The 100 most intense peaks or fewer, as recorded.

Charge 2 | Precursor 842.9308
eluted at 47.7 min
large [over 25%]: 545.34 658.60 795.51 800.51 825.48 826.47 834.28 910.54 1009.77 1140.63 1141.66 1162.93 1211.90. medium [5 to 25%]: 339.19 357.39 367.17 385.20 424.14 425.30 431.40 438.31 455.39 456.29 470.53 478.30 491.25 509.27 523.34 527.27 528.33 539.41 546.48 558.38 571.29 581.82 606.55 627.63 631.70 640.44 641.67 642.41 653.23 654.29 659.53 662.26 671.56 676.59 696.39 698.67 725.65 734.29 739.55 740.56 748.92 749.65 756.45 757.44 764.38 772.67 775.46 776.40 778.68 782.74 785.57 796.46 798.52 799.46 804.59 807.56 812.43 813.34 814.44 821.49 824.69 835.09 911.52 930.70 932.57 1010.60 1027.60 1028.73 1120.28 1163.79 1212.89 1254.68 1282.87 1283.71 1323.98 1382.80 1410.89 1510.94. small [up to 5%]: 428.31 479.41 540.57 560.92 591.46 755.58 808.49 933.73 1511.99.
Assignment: STTLAAMVDHINQQR
Confidence: 0.99
PTMs: none; Molecular formula: C69H117N23O24S; Monoisotopic mass: 1683.8363 Da; Precursor error: +6.4 ppm; Intensity explained: 48%; From protein: Twitching motility protein PilT (BAE27_15855, A0A1E7YRY7); Location: 137-151; Species: Acidithiobacillus caldus
Matched peaks: 834.28 prec-H2O^2, 1140.63 y9, 795.51 y6, 910.54 y7, 545.34 y4 or b6, 1009.77 y8, 658.60 y5, 1141.66 y9 iso1, 1211.90 y10, 1212.89 y10 iso1, 698.67 y12^2, 1010.60 y8 iso1, 796.46 y6 iso1, 911.52 y7 iso1, 640.44 y5-H2O, 799.46 y14^2, 606.55 y10^2, 527.27 b6-H2O or y4-H2O, 1027.60 b10, 775.46 b8, 659.53 y5 iso1, 748.92 y13^2, 1510.94 b14, 757.44 b8-H2O, 1254.68 b12, 385.20 b4-H2O, 431.40 y3, 1382.80 b13, 1511.99 b14 iso1

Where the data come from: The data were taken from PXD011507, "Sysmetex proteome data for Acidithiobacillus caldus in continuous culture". Organism: Acidithiobacillus caldus. Conditions of this sample: strain: DSM 8584; genome: GCF_000175575.2; setting: axenic continuous culture, 38 °C; medium: Mackintosh basal salt medium with 5 mM potassium tetrathionate, pH 2.0. Enzymatic digestion was performed using trypsin. The mass spectrometer used was LTQ Orbitrap Elite, with CID as the fragmentation method. Fragments were measured at unit resolution, so match them within 0.5 m/z.